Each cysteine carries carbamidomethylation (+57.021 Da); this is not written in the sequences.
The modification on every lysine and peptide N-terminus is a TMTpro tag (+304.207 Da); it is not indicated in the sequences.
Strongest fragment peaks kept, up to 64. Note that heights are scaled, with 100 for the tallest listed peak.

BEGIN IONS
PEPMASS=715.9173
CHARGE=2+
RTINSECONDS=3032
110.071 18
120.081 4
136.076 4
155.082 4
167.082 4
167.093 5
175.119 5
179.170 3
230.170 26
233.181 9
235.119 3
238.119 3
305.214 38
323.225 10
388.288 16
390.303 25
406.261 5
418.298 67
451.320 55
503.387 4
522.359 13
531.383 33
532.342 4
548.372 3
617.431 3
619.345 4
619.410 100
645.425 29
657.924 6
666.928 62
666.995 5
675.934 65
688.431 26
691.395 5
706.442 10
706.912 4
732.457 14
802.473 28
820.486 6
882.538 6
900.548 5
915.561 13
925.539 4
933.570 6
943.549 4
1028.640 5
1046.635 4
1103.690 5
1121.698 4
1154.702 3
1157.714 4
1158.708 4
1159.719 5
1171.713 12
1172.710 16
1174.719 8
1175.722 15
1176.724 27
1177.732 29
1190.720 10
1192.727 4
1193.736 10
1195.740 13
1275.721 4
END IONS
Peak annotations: {"451.320": "y1", "522.359": "y2", "619.410": "y3", "418.298": "b1", "531.383": "b2", "645.425": "b3", "688.431": "y4-H3PO4", "802.473": "y5-H3PO4", "915.561": "y6-H3PO4", "882.538": "b6-H3PO4", "390.303": "a1", "503.387": "a2", "617.431": "a3", "666.928": "precursor-H3PO4²⁺", "706.912": "precursor-H2O²⁺", "305.214": "cleaved tag"}
Peptide candidates:
#1 LLNS[Phospho]PAK, probability 0.99
Modified residues: phosphorylation on S4
Molecular formula: C49[13C]14H110N11[15N]4O19P
Protein match: DNA repair protein REV1 (REV1, Q9UBZ9)
Position in protein: 1094-1100

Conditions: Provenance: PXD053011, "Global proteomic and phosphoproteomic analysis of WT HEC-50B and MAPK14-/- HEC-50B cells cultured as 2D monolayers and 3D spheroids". The sample derives from Homo sapiens. Experimental condition: strain: HEC-50B; material: cells; time: 12 days culture; extract: phosphopeptides (Fe-NTA enrichment); mixed conditions: wild type and MAPK14 knockout, 2D monolayer and 3D spheroid; fraction: 1. The digesting enzyme was trypsin. Fragmentation was carried out by HCD, with Orbitrap Exploris 480 as the instrument.